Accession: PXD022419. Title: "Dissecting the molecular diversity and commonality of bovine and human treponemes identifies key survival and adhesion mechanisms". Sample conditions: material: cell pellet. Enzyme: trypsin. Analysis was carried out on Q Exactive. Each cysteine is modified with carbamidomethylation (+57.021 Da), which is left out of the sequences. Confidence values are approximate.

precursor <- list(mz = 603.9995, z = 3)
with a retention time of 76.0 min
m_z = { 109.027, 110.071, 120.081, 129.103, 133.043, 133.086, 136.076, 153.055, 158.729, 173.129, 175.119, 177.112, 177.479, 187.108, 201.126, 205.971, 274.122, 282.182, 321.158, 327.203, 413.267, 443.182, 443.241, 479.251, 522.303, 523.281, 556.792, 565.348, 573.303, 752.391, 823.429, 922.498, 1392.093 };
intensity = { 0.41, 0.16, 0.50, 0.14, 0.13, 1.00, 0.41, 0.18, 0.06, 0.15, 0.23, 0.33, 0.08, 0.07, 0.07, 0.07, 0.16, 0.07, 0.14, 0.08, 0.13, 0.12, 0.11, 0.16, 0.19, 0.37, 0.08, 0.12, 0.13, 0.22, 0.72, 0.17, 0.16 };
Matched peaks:
  175.119 y1
  522.303 y4
  752.391 y6
  823.429 y7
  922.498 y8
  274.122 b2
  573.303 b5
  321.158 y2-NH3
  133.043 immonium C(cam)
  136.076 immonium Y
Sequences that fit:
1. ICLSVLTTVATEAIYR - 90%
Calculated mass: 1808.9706 Da
Intensity explained: 35%
Backbone bonds with an ion: 7 of 15
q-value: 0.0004
Protein: Ion-translocating oxidoreductase complex subunit D (rnfD, A0A0B7GUH1)
Residues: 53-68
Neutral mass: 1808.977 Da